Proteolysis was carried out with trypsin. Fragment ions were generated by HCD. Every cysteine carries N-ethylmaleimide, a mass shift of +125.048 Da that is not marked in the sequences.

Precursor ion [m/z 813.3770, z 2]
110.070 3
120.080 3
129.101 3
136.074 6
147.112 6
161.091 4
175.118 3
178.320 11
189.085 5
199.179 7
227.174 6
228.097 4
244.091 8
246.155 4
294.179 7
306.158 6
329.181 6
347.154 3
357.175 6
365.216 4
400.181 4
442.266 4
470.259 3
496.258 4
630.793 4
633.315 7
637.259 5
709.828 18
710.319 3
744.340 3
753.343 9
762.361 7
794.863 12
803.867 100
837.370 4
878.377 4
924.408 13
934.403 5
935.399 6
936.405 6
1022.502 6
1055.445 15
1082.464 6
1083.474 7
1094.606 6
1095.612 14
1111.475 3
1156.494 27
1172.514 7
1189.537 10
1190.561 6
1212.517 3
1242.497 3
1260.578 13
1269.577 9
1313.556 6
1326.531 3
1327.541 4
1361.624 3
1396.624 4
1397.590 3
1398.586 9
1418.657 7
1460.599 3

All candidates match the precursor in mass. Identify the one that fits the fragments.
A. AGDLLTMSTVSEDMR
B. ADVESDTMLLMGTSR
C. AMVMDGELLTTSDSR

The answer is A. Matching the b and y ions to the spectrum gives 11 for A, 1 for B and 1 for C.

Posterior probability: 99%
Peak labels: 175.118: y1, 244.091: b3, 306.158: y2, 329.181: a4, 357.175: b4, 442.266: a5, 470.259: b5, 637.259: y5, 837.370: y7, 924.408: y8, 1055.445: y9, 1156.494: y10, 1269.577: y11